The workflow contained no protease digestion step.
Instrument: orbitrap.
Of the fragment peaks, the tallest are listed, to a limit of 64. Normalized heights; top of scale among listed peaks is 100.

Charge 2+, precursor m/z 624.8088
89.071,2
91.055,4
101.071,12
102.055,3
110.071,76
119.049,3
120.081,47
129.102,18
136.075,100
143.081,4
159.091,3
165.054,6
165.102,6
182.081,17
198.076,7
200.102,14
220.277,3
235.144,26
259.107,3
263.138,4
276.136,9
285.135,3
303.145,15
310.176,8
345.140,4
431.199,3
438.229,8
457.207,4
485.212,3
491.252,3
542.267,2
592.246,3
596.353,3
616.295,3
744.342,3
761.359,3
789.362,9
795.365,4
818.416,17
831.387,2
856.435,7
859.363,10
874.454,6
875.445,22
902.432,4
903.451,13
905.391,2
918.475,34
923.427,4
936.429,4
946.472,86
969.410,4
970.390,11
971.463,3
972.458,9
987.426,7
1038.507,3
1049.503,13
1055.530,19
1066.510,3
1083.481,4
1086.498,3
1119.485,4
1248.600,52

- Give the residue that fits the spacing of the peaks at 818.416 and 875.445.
  Difference 57.029, in line with glycine (G) (residue mass 57.021).

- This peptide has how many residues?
  Peptide length = 11 residues.

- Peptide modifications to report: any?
  No.

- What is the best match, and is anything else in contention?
  AQIFRSDGAHF
Est. probability: 0.99
Alternative assignments: none close

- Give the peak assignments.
  101.07 = imm(Q), 110.07 = imm(H), 120.08 = imm(F), 200.10 = b2, 285.14 = y2-H2O, 303.15 = y2, 431.20 = y4, 438.23 = b8++, 542.27 = b10++, 616.30 = prec-NH3++, 789.36 = y7, 818.42 = b7, 875.45 = b8, 918.48 = a9, 936.43 = y8, 946.47 = b9, 1049.50 = y9, 1066.51 = b10-NH3

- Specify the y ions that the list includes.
  y2, y4, y7, y8 and y9.

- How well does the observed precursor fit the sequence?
  Against the calculated m/z of 624.8096, the error is -1.3 ppm.

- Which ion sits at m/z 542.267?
  The ion b10++ gives the peak at m/z 542.267; it corresponds to the first 10 residues (AQIFRSDGAH), charge 2+.

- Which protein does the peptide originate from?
  Intraflagellar transport protein 27 homolog (IFT27, Q9BW83), residues 22 to 32.